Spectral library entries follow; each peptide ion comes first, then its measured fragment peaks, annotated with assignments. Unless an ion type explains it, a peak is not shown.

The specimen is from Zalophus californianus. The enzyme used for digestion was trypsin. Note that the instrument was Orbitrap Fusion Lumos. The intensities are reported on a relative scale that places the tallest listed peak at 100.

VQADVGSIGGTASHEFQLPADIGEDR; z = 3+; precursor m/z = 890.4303
175.119 [27] (y1); 211.107 [16] (b2-NH3); 228.134 [48] (b2);
290.146 [10] (y2); 414.198 [19] (b4); 476.211 [11] (y4);
589.296 [42] (y5); 872.413 [100] (y8); 950.444 [14] (y18++);
985.497 [23] (b11); 1079.016 [12] (y21++); 1079.521 [21] (y21++ isotope);
1113.552 [15] (y10); 1221.591 [12] (y24++); 1260.624 [27] (y11);
1389.664 [19] (y12); 1526.732 [12] (y13); 1613.752 [10] (y14)
Probability correct: 99%

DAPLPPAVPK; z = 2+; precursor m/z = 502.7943
129.103 [40] (y1-H2O); 130.087 [17] (y1-NH3); 147.113 [34] (y1);
159.077 [19] (a2); 244.167 [24] (y2); 284.126 [12] (b3);
304.694 [27] (y6++); 365.221 [31] (int(PPAV)); 511.330 [12] (y5);
608.381 [100] (y6)
Probability correct: 99%